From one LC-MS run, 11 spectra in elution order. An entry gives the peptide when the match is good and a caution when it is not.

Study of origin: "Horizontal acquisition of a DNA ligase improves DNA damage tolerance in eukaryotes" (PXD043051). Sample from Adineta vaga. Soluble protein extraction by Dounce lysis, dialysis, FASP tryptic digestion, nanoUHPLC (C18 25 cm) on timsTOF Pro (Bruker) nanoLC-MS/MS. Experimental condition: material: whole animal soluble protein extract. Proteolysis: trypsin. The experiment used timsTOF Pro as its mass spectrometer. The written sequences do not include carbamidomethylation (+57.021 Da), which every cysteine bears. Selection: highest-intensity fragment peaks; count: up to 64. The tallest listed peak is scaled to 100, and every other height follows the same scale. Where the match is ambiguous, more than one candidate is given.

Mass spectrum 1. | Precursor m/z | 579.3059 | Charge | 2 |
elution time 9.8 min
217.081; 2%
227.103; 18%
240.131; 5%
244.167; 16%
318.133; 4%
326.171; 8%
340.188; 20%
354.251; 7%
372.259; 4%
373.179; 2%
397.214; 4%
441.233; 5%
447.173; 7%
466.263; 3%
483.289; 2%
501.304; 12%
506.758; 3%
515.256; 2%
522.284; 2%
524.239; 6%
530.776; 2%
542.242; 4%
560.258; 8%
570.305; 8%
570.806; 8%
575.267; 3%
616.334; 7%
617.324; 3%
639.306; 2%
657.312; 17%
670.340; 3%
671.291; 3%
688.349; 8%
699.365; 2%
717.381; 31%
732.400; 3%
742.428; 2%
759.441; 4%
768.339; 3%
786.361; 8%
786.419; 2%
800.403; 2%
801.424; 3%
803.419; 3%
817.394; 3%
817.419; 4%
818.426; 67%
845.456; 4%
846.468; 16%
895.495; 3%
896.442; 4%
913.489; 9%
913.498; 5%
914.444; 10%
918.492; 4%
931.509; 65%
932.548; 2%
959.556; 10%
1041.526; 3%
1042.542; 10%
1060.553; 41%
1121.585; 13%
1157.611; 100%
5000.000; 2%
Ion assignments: precursor at 1157.611, y(7) at 818.426, y(8) at 931.509, y(9) at 1060.553, y(6) at 717.381, b(3) at 340.188, b(2) at 227.103, b(6) at 657.312, y(2) at 244.167, y(4) at 501.304, y(9)-H2O at 1042.542, b(8) at 914.444, precursor-H2O++ 13C at 570.806, b(7) at 786.361, precursor-H2O++ at 570.305, y(5) at 616.334, y(3)-H2O at 354.251, int(TTDE) at 447.173, b(4) at 441.233, y(8)-H2O at 913.498, y(3) at 372.259, b(8)-H2O at 896.442, int(TTD) at 318.133, y(8)++ at 466.263, b(7)-H2O at 768.339, y(9)++ at 530.776, int(TD) at 217.081, y(4)-H2O at 483.289, y(6)-H2O at 699.365, y(7)-H2O at 800.403, b(6)-H2O at 639.306
Match: PELTTDEKPK
Estimated confidence: almost certain
Formula: C50H84N12O19
Monoisotopic mass: 1156.5976 Da
Cleavages seen: 8 of 9
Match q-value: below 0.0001
Neutral mass: 1156.597 Da
Order taken from the database: P9-K10

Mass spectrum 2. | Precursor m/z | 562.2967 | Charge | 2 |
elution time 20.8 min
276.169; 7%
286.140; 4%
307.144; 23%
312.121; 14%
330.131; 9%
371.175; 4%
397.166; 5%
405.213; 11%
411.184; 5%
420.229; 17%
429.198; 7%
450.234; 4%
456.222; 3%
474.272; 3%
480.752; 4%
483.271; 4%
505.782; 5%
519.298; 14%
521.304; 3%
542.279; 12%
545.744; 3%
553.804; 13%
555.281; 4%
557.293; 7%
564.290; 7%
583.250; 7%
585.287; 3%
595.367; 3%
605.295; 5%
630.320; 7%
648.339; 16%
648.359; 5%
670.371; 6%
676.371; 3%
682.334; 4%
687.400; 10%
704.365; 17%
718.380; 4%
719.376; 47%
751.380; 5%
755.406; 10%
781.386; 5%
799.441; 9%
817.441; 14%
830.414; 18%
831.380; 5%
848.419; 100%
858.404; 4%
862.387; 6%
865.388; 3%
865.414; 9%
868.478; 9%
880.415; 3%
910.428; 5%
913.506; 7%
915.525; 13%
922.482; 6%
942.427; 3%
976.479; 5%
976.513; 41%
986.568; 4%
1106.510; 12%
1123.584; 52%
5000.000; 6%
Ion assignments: y(7) at 848.419, precursor at 1123.584, y(6) at 719.376, y(8) at 976.513, y(2) at 307.144, y(7)-H2O at 830.414, y(3) at 420.229, b(6) at 704.365, y(5) at 648.339, b(7) at 817.441, y(4) at 519.298, int(EAE-H2O) at 312.121, b(3) at 405.213, b(7)-H2O at 799.441, int(EAE) at 330.131, b(2) at 276.169, int(EAEV) at 429.198, y(5)-H2O at 630.320, y(7)-NH3 at 831.380, b(5) at 605.295, a(6) at 676.371
Match: FKEAEVLCK
Estimated confidence: almost certain
Formula: C50H82N12O15S
Monoisotopic mass: 1122.5743 Da
Cleavages seen: 7 of 8
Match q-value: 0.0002
Neutral mass: 1122.579 Da
Order taken from the database: C8-K9

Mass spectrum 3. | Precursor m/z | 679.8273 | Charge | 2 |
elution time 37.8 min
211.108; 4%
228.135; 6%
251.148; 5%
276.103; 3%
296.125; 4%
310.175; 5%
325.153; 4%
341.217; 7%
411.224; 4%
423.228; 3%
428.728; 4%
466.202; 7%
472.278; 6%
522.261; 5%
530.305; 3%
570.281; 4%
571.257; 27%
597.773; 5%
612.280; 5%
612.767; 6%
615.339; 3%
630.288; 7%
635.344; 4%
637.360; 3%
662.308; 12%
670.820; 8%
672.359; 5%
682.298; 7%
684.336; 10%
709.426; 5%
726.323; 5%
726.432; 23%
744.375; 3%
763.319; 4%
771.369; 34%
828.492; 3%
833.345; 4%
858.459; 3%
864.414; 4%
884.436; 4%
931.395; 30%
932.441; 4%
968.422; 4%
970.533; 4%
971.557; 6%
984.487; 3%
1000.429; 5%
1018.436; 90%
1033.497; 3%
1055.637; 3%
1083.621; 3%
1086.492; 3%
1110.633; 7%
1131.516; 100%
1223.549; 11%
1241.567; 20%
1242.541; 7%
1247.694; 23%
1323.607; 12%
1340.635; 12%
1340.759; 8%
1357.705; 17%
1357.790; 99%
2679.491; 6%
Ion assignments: y(9) at 1131.516, y(8) at 1018.436, y(6) at 771.369, y(7) at 931.395, y(4) at 571.257, y(10)-H2O at 1241.567, y(5) at 684.336, precursor-H2O++ at 670.820, y(10)-NH3 at 1242.541, b(3) at 341.217, y(10)++ at 630.288, y(7)++ at 466.202, b(2) at 228.135, y(8)-H2O at 1000.429, y(2) at 310.175, y(3) at 411.224, b(2)-NH3 at 211.108
Match: VQLSCSLCTYK
Estimated confidence: almost certain
Formula: C57H95N15O19S2
Monoisotopic mass: 1357.6370 Da
Cleavages seen: 9 of 10
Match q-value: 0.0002
Neutral mass: 1357.640 Da
Order taken from the database: Y10-K11

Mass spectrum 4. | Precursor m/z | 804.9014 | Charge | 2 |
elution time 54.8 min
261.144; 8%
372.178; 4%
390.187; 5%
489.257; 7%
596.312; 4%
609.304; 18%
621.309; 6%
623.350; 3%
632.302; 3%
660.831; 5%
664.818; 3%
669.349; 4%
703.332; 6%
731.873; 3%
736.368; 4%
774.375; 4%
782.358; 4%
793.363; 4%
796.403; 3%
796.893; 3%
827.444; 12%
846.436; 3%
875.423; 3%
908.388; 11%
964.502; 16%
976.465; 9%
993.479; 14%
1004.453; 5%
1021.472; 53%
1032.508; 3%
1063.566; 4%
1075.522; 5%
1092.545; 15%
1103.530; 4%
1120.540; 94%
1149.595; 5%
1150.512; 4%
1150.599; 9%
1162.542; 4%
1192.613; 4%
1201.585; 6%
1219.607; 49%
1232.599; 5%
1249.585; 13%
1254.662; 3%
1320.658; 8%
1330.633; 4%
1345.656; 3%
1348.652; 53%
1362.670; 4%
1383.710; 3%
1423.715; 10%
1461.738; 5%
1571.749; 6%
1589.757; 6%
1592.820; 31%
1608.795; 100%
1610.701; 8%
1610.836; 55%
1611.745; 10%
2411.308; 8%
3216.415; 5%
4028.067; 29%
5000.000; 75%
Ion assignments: precursor at 1608.795, y(8) at 964.502, y(7) at 827.444, y(12) at 1423.715, y(10) at 1150.599, b(7) at 782.358, y(9) at 1063.566, y(5) at 623.350
Match: GQSWSVHGFTIAYR
Estimated confidence: highly likely
Formula: C74H105N21O20
Monoisotopic mass: 1607.7845 Da
Cleavages seen: 6 of 13
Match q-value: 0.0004
Neutral mass: 1607.788 Da
Order taken from the database: G1-Q2, S3-W4, G8-F9, T10-R14
Probably mixed in: GWTTWTTAAVDNER (2+, m/z 804.38): y(5) at 632.302, y(6) at 703.332, y(7) at 774.375, y(8) at 875.423, y(9) at 976.465, b(10) at 1075.522, y(10) at 1162.542

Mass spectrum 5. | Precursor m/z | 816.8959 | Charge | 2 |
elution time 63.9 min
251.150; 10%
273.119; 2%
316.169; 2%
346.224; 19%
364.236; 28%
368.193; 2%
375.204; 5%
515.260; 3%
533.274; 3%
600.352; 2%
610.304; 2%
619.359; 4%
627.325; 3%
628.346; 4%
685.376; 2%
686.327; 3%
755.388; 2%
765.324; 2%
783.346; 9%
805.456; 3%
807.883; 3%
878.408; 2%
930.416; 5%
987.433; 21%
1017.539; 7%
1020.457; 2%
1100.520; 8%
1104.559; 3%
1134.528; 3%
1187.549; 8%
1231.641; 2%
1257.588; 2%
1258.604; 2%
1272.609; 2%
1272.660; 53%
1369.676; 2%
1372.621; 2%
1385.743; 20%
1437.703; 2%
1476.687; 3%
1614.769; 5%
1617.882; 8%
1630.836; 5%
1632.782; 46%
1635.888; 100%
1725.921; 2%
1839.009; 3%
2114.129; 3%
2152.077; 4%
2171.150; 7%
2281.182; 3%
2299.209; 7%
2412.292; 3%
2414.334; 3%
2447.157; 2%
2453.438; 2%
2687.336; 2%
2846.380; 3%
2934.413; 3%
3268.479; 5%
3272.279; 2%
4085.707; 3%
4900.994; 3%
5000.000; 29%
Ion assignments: precursor at 1632.782, y(9) at 987.433, y(7) at 783.346, y(10) at 1100.520, y(11) at 1187.549, b(3) at 375.204, y(8) at 930.416, b(6)-H2O at 628.346, precursor-H2O++ at 807.883, b(5)-H2O at 515.260, b(5) at 533.274, y(7)-H2O at 765.324, y(12) at 1258.604, y(13) at 1372.621, b(7)-H2O at 685.376
Match: FLNASIGFGGSCFQK
Estimated confidence: almost certain
Formula: C74H109N19O21S
Monoisotopic mass: 1631.7766 Da
Cleavages seen: 7 of 14
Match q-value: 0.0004
Neutral mass: 1631.777 Da
Order taken from the database: F1-L2, G9-K15

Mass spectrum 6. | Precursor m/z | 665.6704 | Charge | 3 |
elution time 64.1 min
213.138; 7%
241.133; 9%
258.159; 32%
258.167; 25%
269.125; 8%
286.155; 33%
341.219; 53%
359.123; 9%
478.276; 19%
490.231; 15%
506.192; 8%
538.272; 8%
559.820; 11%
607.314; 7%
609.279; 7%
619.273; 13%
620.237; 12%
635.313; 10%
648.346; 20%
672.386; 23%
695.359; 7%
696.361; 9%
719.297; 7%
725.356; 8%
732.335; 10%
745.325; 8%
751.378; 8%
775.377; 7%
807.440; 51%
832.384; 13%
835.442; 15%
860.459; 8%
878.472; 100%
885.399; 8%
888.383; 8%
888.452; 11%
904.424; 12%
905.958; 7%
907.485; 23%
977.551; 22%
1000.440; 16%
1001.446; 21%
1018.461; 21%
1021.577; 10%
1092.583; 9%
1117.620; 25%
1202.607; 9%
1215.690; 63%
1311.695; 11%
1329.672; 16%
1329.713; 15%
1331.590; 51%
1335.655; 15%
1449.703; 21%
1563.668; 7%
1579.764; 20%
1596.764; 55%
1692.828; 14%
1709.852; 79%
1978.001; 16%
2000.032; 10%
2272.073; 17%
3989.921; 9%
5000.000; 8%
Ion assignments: y(8) at 878.472, y(15) at 1709.852, y(14) at 1596.764, y(3) at 341.219, y(7) at 807.440, b(2) at 286.155, a(2) at 258.159, y(9) at 977.551, y(13) at 1449.703, b(8) at 1018.461, b(8)-NH3 at 1001.446, y(14)-NH3 at 1579.764, y(4) at 478.276, b(8)-H2O at 1000.440, int(IFND) at 490.231, y(12) at 1335.655, y(15)-NH3 at 1692.828, b(7) at 904.424, y(11)-H2O at 1202.607, y(13)++ at 725.356, y(8)-H2O at 860.459, int(FNDE) at 506.192, b(6) at 775.377, y(5) at 607.314
Match: WVIFNDENVALSEHPPK
Estimated confidence: almost certain
Formula: C92H135N23O27
Monoisotopic mass: 1993.9898 Da
Cleavages seen: 12 of 16
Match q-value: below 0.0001
Neutral mass: 1993.989 Da
Order taken from the database: W1-V2, L11-S12, P15-K17

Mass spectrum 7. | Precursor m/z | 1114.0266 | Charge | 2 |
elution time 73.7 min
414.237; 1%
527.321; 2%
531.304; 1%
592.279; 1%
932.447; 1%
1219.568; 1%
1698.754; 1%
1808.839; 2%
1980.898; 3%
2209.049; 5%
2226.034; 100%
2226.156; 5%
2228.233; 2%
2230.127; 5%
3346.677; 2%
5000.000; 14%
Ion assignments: y(17) at 1980.898, y(4) at 531.304, y(10) at 1219.568
Match: FVSSPDEVFEIMEEGKNNR
Estimated confidence: about even
Neutral mass: 2226.039 Da

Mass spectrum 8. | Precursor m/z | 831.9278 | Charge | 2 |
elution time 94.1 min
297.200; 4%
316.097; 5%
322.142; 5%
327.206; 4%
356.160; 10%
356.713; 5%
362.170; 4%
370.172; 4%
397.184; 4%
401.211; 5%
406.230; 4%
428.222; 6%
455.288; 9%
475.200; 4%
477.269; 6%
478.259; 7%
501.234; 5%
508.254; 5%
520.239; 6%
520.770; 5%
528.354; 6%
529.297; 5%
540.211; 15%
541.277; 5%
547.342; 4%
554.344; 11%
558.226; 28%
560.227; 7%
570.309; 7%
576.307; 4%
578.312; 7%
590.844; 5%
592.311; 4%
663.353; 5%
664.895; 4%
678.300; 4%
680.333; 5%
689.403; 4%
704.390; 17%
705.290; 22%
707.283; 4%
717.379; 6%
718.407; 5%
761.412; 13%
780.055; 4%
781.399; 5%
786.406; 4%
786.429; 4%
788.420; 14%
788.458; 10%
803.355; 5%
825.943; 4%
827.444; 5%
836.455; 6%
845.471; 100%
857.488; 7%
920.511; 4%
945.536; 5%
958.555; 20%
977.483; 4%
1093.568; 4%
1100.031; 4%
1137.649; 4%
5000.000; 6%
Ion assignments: y(9) at 845.471, b(5) at 558.226, b(6) at 705.290, y(10) at 958.555, b(5)-H2O at 540.211, b(3) at 356.160, y(8) at 788.458, y(6) at 578.312, y(5) at 477.269, y(4) at 406.230
Match: [-17.0265]-QLMSDFIGPLTASTAK
Estimated confidence: almost certain
Formula: C74H119N17O24S
Monoisotopic mass: 1661.8335 Da
Cleavages seen: 8 of 15
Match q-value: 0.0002
Neutral mass: 1661.841 Da
Order taken from the database: Q1-M3, S4-D5, P9-L10, S13-K16

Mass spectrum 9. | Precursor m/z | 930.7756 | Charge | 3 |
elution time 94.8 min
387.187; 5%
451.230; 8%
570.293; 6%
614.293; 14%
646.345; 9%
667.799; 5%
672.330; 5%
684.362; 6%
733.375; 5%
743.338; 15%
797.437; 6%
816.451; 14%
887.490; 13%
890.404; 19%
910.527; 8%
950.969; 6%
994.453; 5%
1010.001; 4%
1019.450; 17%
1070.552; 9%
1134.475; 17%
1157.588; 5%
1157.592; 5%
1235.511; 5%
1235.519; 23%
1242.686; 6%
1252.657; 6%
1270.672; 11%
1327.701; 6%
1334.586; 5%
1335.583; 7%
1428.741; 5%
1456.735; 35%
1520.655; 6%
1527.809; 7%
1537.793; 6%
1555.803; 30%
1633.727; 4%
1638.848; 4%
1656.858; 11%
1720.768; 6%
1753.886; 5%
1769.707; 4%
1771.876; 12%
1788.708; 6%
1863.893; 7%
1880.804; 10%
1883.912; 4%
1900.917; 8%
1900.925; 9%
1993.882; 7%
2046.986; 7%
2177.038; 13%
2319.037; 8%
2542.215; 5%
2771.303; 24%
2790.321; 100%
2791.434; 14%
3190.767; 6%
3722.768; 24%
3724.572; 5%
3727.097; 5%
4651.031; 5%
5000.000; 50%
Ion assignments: precursor at 2790.321, b(13) at 1456.735, b(14) at 1555.803, y(9) at 1235.519, y(6) at 890.404, y(8) at 1134.475, y(7) at 1019.450, y(5) at 743.338, y(4) at 614.293, b(19) at 2177.038, b(16) at 1771.876, b(15) at 1656.858, b(11) at 1270.672, y(15) at 1880.804, b(9) at 1070.552, b(17) at 1900.917, b(8) at 910.527, y(3) at 451.230, y(19) at 2319.037, a(14) at 1527.809, y(10) 13C at 1335.583, y(16) at 1993.882, b(11)-H2O at 1252.657, b(7) at 797.437, b(14)-H2O at 1537.793, y(14) at 1720.768, b(6) at 684.362, b(12) at 1327.701, y(12) at 1520.655, b(10)-H2O++ at 570.293, b(17)++ at 950.969, b(10) at 1157.588, int(SLGE) at 387.187, y(10)++ at 667.799, y(10) at 1334.586, b(16)-H2O at 1753.886, a(13) at 1428.741, b(15)-H2O at 1638.848, b(17)-NH3 at 1883.912, y(13) at 1633.727
Match: IKETPDLLCSLGEVTDEFEYFER
Estimated confidence: almost certain
Formula: C124H188N28O43S
Monoisotopic mass: 2789.3106 Da
Cleavages seen: 16 of 22
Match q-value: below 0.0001
Neutral mass: 2789.305 Da
Order taken from the database: I1-T4, P5-D6, F21-R23

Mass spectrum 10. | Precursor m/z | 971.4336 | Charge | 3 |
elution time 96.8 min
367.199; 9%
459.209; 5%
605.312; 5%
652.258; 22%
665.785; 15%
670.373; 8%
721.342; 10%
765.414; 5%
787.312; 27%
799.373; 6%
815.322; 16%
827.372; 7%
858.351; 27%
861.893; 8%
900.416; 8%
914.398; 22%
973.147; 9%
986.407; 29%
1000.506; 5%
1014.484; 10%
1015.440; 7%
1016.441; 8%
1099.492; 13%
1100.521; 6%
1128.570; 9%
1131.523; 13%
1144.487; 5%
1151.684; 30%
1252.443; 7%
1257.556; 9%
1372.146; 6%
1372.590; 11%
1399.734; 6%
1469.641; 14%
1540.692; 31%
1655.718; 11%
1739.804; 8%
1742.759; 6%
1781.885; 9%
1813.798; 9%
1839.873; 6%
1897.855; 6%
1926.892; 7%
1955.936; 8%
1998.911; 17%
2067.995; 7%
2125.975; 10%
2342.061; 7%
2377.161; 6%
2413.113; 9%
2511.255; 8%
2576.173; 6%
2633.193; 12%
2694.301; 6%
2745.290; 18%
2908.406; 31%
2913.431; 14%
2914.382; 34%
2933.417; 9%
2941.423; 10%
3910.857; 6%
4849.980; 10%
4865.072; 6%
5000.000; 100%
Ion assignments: y(13) at 1540.692, y(8) at 986.407, y(6) at 787.312, y(7) at 858.351, b(6) at 652.258, b(8) at 914.398, y(17) at 1998.911, b(7) at 815.322, y(11)++ at 665.785, b(13) at 1469.641, y(9) at 1099.492, y(14) at 1655.718, b(12) at 1372.590, b(19) at 2125.975, b(16) at 1813.798, y(3) at 367.199, b(11) at 1257.556, b(9) 13C at 1016.441, b(17) at 1926.892, y(20)-H2O at 2342.061, b(9) at 1015.440, y(16) at 1897.855, b(15) at 1742.759, int(TEID) at 459.209, b(10) at 1144.487
Match: GMGCFVYVTEIDPICALQACMEGYK
Estimated confidence: almost certain
Formula: C126H194N30O39S5
Monoisotopic mass: 2911.2723 Da
Cleavages seen: 15 of 24
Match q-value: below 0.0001
Neutral mass: 2911.279 Da
Order taken from the database: G1-V6, C20-E22, G23-K25

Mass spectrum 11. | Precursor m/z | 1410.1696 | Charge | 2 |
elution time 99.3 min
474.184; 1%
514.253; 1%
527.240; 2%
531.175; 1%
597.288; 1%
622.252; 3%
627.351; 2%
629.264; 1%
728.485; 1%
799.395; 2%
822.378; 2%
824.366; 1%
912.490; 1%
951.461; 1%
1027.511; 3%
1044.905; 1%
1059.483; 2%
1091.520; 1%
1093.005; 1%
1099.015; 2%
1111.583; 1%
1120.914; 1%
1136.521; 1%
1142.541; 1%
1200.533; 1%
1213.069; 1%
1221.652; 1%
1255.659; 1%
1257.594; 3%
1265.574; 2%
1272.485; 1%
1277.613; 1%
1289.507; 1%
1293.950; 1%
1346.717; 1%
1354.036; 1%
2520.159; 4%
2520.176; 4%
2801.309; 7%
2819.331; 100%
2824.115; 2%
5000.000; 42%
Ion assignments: precursor at 2819.331, y(22) at 2520.159, b(9) at 1027.511, y(5) at 622.252, y(11) at 1265.574, b(5) at 627.351, b(7) at 799.395, y(7) at 822.378, y(18)-H2O++ at 1059.483, y(4)-NH3 at 474.184, b(8) at 912.490, y(10) at 1136.521
Match: WIVLDGDIDPMWIESLNTVMDDNK
Estimated confidence: highly likely
Formula: C125H191N29O41S2
Monoisotopic mass: 2818.3194 Da
Cleavages seen: 9 of 23
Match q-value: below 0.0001
Neutral mass: 2818.325 Da
Order taken from the database: W1-I2, V3-D5, G6-D7, P10-I13, S15-N17, T18-V19, M20-K24